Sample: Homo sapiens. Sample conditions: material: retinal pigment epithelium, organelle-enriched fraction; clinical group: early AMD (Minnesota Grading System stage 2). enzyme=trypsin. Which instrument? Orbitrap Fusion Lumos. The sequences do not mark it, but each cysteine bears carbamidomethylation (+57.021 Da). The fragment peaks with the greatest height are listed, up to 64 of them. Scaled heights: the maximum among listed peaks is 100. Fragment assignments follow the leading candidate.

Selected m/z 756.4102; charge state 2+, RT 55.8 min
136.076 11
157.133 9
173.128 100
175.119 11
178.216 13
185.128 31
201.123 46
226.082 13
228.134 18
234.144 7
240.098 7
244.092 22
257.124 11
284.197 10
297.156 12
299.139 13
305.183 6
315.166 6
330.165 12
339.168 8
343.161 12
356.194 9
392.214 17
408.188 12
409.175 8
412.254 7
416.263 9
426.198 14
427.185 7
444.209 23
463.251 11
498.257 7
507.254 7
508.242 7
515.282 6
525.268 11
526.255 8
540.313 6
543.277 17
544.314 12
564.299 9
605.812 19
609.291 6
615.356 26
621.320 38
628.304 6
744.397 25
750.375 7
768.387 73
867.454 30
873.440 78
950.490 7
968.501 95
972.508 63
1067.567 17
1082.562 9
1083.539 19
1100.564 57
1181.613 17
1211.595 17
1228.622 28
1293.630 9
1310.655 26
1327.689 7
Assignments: y1 +R (175.119), y3 +QL (416.263), y4 +Q (544.314), y5 +A (615.356), y6 +E (744.397), y7 +E (873.440), y8 +V (972.508), y9 +Q (1100.564), y10 +Q (1228.622), y11 +V (1327.689), b2 +LA (185.128), b3 +V (284.197), b4 +Q (412.254), b5 +Q (540.313), b9 (968.501), y9-H2O (1082.562), y9-NH3 (1083.539), y10-NH3 (1211.595), y10-H2O++ (605.812), y11-NH3 (1310.655), b9-H2O (950.490), a2 (157.133), VQ internal (228.134), QQ internal (257.124), VQQ internal (356.194)
ID: LAVQQVEEAQQLR (0.99)
Mods: none
Calculated monoisotopic mass: 1510.8104 Da
Precursor error: -3.0 ppm
Backbone bonds with an ion: 10 of 12
From protein: Golgi integral membrane protein 4 (GOLIM4, O00461)
Protein positions: 416-428
Protein's organism: Homo sapiens